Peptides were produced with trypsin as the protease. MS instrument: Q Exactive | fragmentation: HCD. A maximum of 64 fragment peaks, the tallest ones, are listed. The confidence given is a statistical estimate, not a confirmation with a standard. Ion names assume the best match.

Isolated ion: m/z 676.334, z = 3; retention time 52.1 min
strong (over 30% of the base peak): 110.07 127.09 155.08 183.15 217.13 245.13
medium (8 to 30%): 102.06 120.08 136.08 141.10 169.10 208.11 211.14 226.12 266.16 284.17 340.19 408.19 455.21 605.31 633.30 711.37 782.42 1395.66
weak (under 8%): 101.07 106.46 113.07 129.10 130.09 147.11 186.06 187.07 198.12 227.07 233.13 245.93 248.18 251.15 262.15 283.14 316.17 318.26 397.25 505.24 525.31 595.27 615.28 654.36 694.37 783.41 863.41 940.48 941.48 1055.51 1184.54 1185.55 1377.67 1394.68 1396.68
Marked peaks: y1 (147.11), y2 (284.17), y3 (397.25), y4 (525.31), y5 (654.36), y6 (711.37), y7 (782.42), y9 (940.48), y10 (1055.51), y11 (1184.54), y13 (1394.68), b2 (155.08), b3 (226.12), b6 (633.30), y1-H2O (129.10), y1-NH3 (130.09), y2-H2O (266.16), y13-NH3 (1377.67), b3-H2O (208.11), b6-H2O (615.28), a2 (127.09), a3 (198.12), a6 (605.31), int. PA-CO (141.10), int. PA (169.10), int. PL-CO (183.15), int. GE (187.07), int. PL (211.14), int. PF-CO (217.13), int. PF (245.13), int. LH (251.15), int. APF (316.17), int. PLE (340.19), int. PFY (408.19), int. PLED (455.21), int. PFYP (505.24), Imm-Q (101.07), Imm-E (102.06), Imm-H (110.07), Imm-F (120.08), Imm-Y (136.08), y11 M+1 (1185.55)
Top candidate: GPAPFYPLEDGTAGEQLHK, 0.99
Molecular formula: C92H135N23O29
Monoisotopic mass: 2025.9796 Da